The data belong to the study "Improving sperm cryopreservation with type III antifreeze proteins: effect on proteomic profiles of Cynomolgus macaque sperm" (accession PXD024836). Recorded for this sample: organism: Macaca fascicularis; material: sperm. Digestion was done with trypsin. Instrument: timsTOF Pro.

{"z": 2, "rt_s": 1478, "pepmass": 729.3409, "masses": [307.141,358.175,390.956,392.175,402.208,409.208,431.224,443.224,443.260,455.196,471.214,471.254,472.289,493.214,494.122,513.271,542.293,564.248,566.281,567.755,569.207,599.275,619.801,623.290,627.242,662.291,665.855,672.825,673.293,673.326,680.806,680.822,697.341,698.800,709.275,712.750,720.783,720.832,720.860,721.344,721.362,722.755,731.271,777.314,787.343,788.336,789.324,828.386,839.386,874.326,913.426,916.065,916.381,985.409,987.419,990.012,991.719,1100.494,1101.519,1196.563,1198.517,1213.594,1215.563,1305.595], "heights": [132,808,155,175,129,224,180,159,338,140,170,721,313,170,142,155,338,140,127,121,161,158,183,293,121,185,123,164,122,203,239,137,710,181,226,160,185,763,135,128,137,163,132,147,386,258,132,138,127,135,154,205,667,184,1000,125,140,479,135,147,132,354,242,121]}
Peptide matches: {"PM[Oxidation]LLAENC[Carbamidomethyl]SPGPR": "firm"}
Mods: oxidation on M2 and carbamidomethylation on C8
Molecular formula: C60H100N18O20S2
Theoretical neutral mass: 1456.6803 Da
Precursor mass error: -8.9 ppm
Matched intensity: 49%
Cleavages seen: 8 of 12
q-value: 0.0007
Order not fixed by the main ion series: S9-R13
Fragment assignments:
y5 513.271
y6 673.293
y7 787.343
y8 916.381
y9 987.419
y10 1100.494
y11 1213.594
y12^2 680.806
b3 358.175
b4 471.254
b5 542.293
y4-NH3 409.208
y11-NH3 1196.563
a4 443.260
parent-CH4SO^2 697.341
parent-NH3^2 720.832